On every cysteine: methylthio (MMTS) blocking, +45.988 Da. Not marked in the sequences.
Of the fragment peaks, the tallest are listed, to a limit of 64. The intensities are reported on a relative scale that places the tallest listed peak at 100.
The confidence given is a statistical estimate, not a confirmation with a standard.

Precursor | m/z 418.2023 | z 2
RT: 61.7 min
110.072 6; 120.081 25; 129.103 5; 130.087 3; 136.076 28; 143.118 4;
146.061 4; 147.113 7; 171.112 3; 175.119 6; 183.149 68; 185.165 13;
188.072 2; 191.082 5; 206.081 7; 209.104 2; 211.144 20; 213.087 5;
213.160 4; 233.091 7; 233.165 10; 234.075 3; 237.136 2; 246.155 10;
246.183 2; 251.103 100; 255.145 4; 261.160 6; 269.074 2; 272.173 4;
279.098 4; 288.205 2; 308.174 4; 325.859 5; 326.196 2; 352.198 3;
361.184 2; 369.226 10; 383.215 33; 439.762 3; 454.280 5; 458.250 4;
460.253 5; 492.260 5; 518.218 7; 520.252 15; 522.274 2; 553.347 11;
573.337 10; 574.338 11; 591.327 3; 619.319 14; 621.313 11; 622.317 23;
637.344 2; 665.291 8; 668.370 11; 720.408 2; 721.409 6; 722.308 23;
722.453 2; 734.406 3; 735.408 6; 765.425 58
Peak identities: {"y(4)-NH3²⁺": 251.103, "Imm-F": 120.081, "y(6)": 722.308, "y(3)": 369.226, "y(5)": 665.291, "y(4)": 518.218, "y(1)": 175.119, "y(2)-NH3": 255.145, "y(2)": 272.173, "a(2)": 143.118, "b(2)": 171.112, "y(3)-NH3": 352.198}
Peptide matches:
#1 IGFCPPR (confidence 99%)
Mods: only the fixed ones
Elemental formula: C37H58N10O8S2
Monoisotopic mass: 834.3881 Da
Cleavages seen: 6 of 6
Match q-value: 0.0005
Protein: Arsenite methyltransferase (As3mt, Q8VHT6)
Residues: 223-229
Species: Rattus norvegicus
Residues whose order the peaks leave open: none
Probable co-eluting peptide: DYPLPDVAHVK (3+, m/z 418.56): y(1) 147.113, y(2) 246.183, b(2) 279.098, y(4) 454.280, y(5) 553.347, y(6) 668.370, y(7) 765.425

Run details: The sample was taken from Rattus norvegicus. The sample: strain: BXH6 recombinant inbred; material: liver; genotype: wild type. Protease used: trypsin. The instrument was Orbitrap Exploris 480, and the fragmentation method was HCD.